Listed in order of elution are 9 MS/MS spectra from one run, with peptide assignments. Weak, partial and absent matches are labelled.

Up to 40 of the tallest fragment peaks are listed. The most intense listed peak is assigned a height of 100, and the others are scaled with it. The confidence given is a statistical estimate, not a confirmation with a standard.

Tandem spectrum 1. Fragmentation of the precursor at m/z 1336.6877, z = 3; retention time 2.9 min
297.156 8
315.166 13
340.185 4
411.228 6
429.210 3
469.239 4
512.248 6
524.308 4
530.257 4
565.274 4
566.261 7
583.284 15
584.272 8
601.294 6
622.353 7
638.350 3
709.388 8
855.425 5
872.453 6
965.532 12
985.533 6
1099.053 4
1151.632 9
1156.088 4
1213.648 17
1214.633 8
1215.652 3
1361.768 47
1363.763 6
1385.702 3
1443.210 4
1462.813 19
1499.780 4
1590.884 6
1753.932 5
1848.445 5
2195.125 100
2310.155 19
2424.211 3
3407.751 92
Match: unknown

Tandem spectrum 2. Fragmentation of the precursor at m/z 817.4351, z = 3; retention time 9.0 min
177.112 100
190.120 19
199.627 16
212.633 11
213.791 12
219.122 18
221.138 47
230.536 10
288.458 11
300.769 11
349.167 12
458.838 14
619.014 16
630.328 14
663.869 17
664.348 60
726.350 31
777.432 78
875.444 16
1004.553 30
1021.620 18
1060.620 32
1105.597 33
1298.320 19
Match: SLKN[Deamidated]TTQSLEEITNIITTIDSK 0.45; SLKNTTQ[Deamidated]SLEEITNIITTIDSK 0.15
Peaks accounted for, taking the likeliest candidate:
ion	m/z
y_7	777.432
y_6	664.348
y_10	1105.597
y_9	1004.553
y_3	349.167

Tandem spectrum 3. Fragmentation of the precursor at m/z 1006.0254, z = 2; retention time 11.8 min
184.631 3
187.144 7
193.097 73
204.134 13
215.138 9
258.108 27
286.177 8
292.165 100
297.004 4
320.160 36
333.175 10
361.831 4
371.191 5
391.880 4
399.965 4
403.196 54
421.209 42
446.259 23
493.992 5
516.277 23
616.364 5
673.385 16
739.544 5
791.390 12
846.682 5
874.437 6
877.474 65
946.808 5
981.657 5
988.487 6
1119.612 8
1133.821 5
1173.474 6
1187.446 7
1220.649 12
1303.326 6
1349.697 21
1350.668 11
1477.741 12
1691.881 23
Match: [Carbamidomethyl]-YVTLQETLEGFGGILEGK 0.70
Peaks accounted for:
ion	m/z
a_2	292.165
a_1	193.097
y_9	877.474
b_3-H2O	403.196
b_3	421.209
b_2	320.160
internal-QE	258.108
y_4	446.259
y_16	1691.881
b_4-H2O	516.277
y_13	1349.697
y_7	673.385
y_2	204.134
y_14	1477.741
b_6	791.390
y_12	1220.649
y_3	333.175
internal-TL	215.138
y_11	1119.612
internal-TL-CO	187.144
b_7-H2O	874.437
b_8-NH3	988.487
y_6	616.364
internal-LQE	371.191

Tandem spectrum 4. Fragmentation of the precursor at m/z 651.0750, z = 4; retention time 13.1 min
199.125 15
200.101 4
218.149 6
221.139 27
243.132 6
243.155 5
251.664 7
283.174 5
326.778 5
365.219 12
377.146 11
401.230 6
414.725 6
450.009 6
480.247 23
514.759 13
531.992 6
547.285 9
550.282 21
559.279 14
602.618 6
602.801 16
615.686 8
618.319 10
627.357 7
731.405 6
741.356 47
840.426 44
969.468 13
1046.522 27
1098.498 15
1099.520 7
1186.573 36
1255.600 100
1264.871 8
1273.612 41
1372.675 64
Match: AQLH[Carbamidomethyl]HAIMSASSVIEEVFNDFAK 0.30; AQLHH[Carbamidomethyl]AIMSASSVIEEVFNDFAK 0.30; [Carbamidomethyl]-AQLHHAIMSASSVIEEVFNDFAK 0.05
The fragments leave the site open.
Peaks accounted for, taking the likeliest candidate:
ion	m/z
b_13-H2O	1372.675
y_6	741.356
y_7	840.426
b_12-H2O	1273.612
b_11-H2O	1186.573
b_9	1046.522
y_4	480.247
b_10-H2O^2	550.282
b_11^2	602.801
y_9	1098.498
b_10^2	559.279
y_8	969.468
b_9-H2O^2	514.759
y_3	365.219
internal-FND	377.146
y_2	218.149
b_7^2	414.725
internal-IE	243.132
b_2	200.101

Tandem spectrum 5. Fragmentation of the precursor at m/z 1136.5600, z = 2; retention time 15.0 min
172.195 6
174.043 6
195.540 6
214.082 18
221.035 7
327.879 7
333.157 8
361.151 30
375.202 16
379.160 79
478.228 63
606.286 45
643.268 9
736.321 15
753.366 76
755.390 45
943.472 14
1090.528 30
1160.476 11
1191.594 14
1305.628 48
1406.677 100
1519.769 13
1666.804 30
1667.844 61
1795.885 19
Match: [Carbamidomethyl]-SSFVQFLTNTFSTGSYSLTK 0.75
Peaks accounted for:
ion	m/z
y_13	1406.677
b_3	379.160
b_4	478.228
y_12	1305.628
b_5	606.286
y_7	755.390
b_3-H2O	361.151
y_10	1090.528
b_2-H2O	214.082
internal-FVQ	375.202
b_6-NH3	736.321
y_9	943.472
y_11	1191.594
y_14	1519.769

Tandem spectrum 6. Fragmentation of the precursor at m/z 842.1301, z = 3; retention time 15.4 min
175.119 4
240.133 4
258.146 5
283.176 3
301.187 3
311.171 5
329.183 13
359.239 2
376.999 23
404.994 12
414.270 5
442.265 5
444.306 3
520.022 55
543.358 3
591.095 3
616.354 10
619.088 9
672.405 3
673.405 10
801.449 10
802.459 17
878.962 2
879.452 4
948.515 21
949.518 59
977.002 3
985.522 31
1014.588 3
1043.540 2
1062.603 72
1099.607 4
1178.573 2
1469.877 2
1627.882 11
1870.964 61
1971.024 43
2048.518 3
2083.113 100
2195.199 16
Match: LGSAILVNEANELVGILSDGDVR[Methyl]R 0.35
Peaks accounted for:
ion	m/z
y_19	2083.113
y_17	1870.964
y_18^2	985.522
b_4	329.183
y_15	1627.882
y_5	616.354
b_4-H2O	311.171
a_5	414.270
b_5	442.265
b_3	258.146
y_1	175.119
b_3-H2O	240.133
y_3	444.306
a_4	301.187
y_18-NH3^2	977.002
y_16^2	878.962

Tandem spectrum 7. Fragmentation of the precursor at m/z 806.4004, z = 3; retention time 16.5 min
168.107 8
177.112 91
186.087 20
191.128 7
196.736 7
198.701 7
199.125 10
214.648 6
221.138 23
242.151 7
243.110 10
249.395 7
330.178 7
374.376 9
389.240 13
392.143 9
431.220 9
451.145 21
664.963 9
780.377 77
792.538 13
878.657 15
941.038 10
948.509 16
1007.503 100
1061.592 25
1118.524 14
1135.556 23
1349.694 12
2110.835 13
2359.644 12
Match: NAPTNEDLNVTLQNIFN[Deamidated]EIEK 0.85
Modified residues: deamidation on N17; Protein's organism: Helicobacter pylori
Peaks accounted for:
ion	m/z
y_8	1007.503
y_6	780.377
y_9	1135.556
b_2	186.087
y_3	389.240
y_11	1349.694
internal-QN	243.110
internal-FN[Deamidated]E	392.143
internal-LQ	242.151

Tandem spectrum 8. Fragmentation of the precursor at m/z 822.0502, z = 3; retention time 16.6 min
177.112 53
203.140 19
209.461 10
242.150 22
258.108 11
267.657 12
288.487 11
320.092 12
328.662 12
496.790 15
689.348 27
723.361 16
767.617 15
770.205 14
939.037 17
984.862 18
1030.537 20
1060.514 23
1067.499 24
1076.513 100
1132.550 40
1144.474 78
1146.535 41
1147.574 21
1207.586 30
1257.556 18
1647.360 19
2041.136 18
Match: D[Carbamidomethyl]M[Oxidation]TIAHLC[Carbamidomethyl]EIFEEINEDALK 0.20; [Carbamidomethyl]-DM[Oxidation]TIAHLC[Carbamidomethyl]EIFEEINEDALK 0.20
The fragments leave the site open.
Peaks accounted for, taking the likeliest candidate:
ion	m/z
b_9	1144.474
y_19^2	1146.535
y_10	1207.586
y_6	689.348
y_9	1060.514
b_10	1257.556
b_2	320.092

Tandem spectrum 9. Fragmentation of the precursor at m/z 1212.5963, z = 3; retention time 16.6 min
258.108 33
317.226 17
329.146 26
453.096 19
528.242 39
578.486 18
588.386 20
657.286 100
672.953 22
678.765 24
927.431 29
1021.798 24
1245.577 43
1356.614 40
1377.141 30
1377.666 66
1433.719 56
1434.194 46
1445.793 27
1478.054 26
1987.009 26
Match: [Carbamidomethyl]-AEAQAEILGLAQQVANNFHSIQGPIQGDLEEC[Carbamidomethyl]K 0.35
Peaks accounted for:
ion	m/z
b_6	657.286
y_26^2	1433.719
y_11	1245.577
y_12-NH3	1356.614
b_5	528.242
b_2	258.108
b_3	329.146

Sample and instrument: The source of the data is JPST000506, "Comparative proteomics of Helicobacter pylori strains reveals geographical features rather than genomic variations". The sample: organism: Helicobacter pylori. Cleaved with trypsin.